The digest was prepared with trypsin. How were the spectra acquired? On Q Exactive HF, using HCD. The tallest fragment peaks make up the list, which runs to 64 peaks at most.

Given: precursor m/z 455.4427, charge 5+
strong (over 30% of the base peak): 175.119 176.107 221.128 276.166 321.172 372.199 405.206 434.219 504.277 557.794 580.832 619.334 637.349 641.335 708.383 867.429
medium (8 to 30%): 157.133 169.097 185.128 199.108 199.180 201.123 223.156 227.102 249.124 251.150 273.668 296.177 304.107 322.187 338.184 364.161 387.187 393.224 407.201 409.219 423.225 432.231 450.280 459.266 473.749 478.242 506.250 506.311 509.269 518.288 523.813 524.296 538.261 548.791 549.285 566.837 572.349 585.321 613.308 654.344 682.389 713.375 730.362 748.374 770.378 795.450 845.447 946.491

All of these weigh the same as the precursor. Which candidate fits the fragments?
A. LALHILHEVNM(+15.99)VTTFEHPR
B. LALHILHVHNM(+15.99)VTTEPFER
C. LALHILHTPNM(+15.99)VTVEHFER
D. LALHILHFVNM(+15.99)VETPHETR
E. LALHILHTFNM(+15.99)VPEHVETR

Answer: E (LALHILHTFNM(+15.99)VPEHVETR). b and y ions matched to peaks: 3 for A, 3 for B, 4 for C, 5 for D and 15 for E.

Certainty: firm
Annotated peaks: 157.133: a2, 175.119: y1, 185.128: b2, 276.166: y2, 321.172: y5^2, 364.161: internal PEH, 405.206: y3, 434.219: y7^2, 450.280: b8^2, 504.277: y4, 523.813: b9^2, 538.261: y13^3, 580.832: b10^2, 641.335: y5, 654.344: b11^2, 770.378: y6, 867.429: y7
Apparently also in the isolation window: FTPATHAMLAFR/3 at m/z 454.90, with 249.124: b2, 322.187: y2, 393.224: y3, 506.311: y4, 637.349: y5, 708.383: y6, 845.447: y7, 946.491: y8